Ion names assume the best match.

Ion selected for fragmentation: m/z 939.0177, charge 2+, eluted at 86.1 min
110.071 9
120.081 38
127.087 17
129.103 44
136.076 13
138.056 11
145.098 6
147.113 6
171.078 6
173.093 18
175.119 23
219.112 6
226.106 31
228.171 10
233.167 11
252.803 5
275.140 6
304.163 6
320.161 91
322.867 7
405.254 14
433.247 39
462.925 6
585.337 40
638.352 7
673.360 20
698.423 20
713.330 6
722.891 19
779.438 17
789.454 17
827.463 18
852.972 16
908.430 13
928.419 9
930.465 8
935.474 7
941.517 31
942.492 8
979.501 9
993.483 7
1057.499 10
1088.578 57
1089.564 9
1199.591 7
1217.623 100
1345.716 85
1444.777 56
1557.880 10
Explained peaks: 175.119 -> y(1) +R, 304.163 -> y(2) +E, 585.337 -> y(5) +PAI, 698.423 -> y(6) +L, 827.463 -> y(7) +E, 941.517 -> y(8) +N, 1088.578 -> y(9) +F, 1217.623 -> y(10) +E, 1345.716 -> y(11) +K, 673.360 -> y(11)²⁺, 1444.777 -> y(12) +V, 722.891 -> y(12)²⁺, 1557.880 -> y(13) +I, 779.438 -> y(13)²⁺, 852.972 -> y(14)²⁺ +F, 173.093 -> b(2) +TA, 320.161 -> b(3) +F, 433.247 -> b(4) +I, 789.454 -> b(7) +VKE, 145.098 -> a(2), 405.254 -> a(4), 219.112 -> AF internal, 228.171 -> VK internal, 120.081 -> immonium F
Candidate sequences:
1. TAFIVKEFNELPAIER: secure, 99%
Modified residues: none; Error: +6.1 ppm; Matched intensity: 73%; Bonds covered: 12 of 15; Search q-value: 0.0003; Protein: Collagen alpha-3(VI) chain isoform X2 (COL6A3, A0A6J0UD58); Neutral mass: 1876.021 Da; Order not shown by the fragments: T1-A2, P12-I14

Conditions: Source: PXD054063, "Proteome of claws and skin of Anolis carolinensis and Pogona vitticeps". Species listed for the study: Anolis carolinensis and Pogona vitticeps. Recorded for this sample: material: back skin. Enzyme: trypsin. Instrument used: Orbitrap Exploris 480. Fragmentation used: HCD.